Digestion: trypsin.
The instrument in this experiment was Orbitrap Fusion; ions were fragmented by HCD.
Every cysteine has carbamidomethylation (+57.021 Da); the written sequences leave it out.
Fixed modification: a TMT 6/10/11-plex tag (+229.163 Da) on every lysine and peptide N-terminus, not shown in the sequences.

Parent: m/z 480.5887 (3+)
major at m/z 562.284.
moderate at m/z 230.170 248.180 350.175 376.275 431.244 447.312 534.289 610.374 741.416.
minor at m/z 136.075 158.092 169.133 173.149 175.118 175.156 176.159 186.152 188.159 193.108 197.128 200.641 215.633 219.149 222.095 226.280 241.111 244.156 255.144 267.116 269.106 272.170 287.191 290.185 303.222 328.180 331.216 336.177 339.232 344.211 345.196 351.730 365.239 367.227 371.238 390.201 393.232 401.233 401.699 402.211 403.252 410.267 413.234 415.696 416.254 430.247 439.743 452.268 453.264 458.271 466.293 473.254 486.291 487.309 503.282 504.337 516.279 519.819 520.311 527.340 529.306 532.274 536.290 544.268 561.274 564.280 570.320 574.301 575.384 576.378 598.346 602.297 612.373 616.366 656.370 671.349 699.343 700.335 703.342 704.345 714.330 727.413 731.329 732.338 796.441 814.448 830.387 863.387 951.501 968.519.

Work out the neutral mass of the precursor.
Neutral mass: 1438.744 Da; formula: (m/z − 1.00728) × 3.

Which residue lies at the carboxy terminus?
K (lysine).

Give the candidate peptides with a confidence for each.
GGSMHMYAK
P(correct): 0.99

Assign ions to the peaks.
376.275 = y_1, 447.312 = y_2, 610.374 = y_3, 741.416 = y_4, 439.743 = y_5^2, 287.191 = b_1, 344.211 = b_2, 431.244 = b_3, 562.284 = b_4, 699.343 = b_5, 350.175 = b_5^2, 830.387 = b_6, 415.696 = b_6^2, 413.234 = b_3-18, 544.268 = b_4-18, 403.252 = a_3, 534.289 = a_4, 671.349 = a_5, 241.111 = int. MH-28, 269.106 = int. MH, 136.075 = imm(Y), 230.170 = cleaved tag